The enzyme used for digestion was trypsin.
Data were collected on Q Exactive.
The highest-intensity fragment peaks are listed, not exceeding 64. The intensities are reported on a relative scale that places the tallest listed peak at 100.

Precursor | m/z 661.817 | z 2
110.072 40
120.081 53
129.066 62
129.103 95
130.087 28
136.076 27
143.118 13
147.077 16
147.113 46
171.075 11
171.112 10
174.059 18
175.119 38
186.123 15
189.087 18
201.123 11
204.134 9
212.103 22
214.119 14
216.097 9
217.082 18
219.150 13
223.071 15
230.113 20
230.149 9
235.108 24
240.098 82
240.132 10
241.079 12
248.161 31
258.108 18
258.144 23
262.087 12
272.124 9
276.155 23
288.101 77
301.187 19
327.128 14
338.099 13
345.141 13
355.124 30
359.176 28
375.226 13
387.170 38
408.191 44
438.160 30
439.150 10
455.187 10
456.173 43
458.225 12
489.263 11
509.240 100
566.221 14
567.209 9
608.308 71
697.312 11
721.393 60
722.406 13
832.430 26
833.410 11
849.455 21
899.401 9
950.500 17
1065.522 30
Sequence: EQDTQLVTC[Carbamidomethyl]TK, 99%
PTMs: carbamidomethylation on C9
Molecular formula: C53H91N15O22S
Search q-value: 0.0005
Measured neutral mass: 1321.619 Da
Fragment annotation:
110.072 40 ?
120.081 53 ?
129.066 62 ?
129.103 95 y1-H2O
130.087 28 y1-NH3
136.076 27 ?
143.118 13 ?
147.077 16 ?
147.113 46 y1
171.075 11 ?
171.112 10 ?
174.059 18 ?
175.119 38 ?
186.123 15 ?
189.087 18 int. DT-CO
201.123 11 int. VT
204.134 9 ?
212.103 22 ?
214.119 14 ?
216.097 9 ?
217.082 18 int. DT
219.150 13 ?
223.071 15 ?
230.113 20 a2
230.149 9 y2-H2O
235.108 24 ?
240.098 82 b2-H2O
240.132 10 ?
241.079 12 b2-NH3
248.161 31 y2
258.108 18 b2
258.144 23 ?
262.087 12 int. TC[Carbamidomethyl]
272.124 9 ?
276.155 23 ?
288.101 77 ?
301.187 19 ?
327.128 14 ?
338.099 13 ?
345.141 13 a3
355.124 30 b3-H2O
359.176 28 ?
375.226 13 ?
387.170 38 ?
408.191 44 y3
438.160 30 ?
439.150 10 ?
455.187 10 ?
456.173 43 b4-H2O
458.225 12 int. DTQL
489.263 11 ?
509.240 100 y4
566.221 14 ?
567.209 9 ?
608.308 71 y5
697.312 11 b6-H2O
721.393 60 y6
722.406 13 ?
832.430 26 y7-NH3
833.410 11 ?
849.455 21 y7
899.401 9 ?
950.500 17 y8
1065.522 30 y9